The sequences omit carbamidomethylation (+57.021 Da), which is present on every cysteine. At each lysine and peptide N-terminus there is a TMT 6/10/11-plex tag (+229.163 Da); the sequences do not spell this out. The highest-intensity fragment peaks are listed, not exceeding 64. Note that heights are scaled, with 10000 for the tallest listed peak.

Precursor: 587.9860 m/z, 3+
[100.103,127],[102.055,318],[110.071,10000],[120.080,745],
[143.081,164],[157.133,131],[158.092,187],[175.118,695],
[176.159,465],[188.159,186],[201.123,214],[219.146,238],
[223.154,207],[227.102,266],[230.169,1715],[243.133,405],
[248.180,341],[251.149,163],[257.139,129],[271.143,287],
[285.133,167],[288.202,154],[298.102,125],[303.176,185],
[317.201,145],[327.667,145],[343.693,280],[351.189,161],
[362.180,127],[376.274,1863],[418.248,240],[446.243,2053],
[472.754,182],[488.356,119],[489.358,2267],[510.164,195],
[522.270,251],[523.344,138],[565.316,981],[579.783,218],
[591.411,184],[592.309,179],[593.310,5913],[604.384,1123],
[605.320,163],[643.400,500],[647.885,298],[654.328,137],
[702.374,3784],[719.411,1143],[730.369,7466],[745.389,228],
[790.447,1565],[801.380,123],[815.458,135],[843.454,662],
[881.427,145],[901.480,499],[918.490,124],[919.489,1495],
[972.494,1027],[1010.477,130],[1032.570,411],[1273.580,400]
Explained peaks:
ion	m/z
y(1)	376.274
y(2)	489.358
y(3)	604.384
y(4)	719.411
y(5)	790.447
y(6)	919.489
y(7)	1032.570
b(1)	317.201
b(2)	446.243
b(3)	593.310
b(4)	730.369
b(5)	843.454
b(6)	972.494
b(7)^2	522.270
b(8)^2	579.783
b(9)	1273.580
y(6)-18	901.480
a(2)	418.248
a(3)	565.316
a(4)	702.374
a(5)	815.458
internal HI-28	223.154
internal IE	243.133
internal HI	251.149
internal FH-28	257.139
internal FH	285.133
imm(E)	102.055
imm(H)	110.071
imm(F)	120.080
cleaved tag	230.169
Likeliest peptide: SEFHIEADDLK [near certain, 99%]
Error: +0.6 ppm | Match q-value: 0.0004 | Source protein: ADF-H domain-containing protein (NEMVEDRAFT_v1g181605, A7RT59) | Position in protein: 218-228 | Precursor neutral mass: 1760.936 Da

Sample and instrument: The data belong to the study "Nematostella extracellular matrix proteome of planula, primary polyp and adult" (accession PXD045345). Derived from Nematostella vectensis. Sample details: material: decellularized mesoglea (extracellular matrix). Peptides were produced with trypsin as the protease. The mass spectrometer was Q Exactive.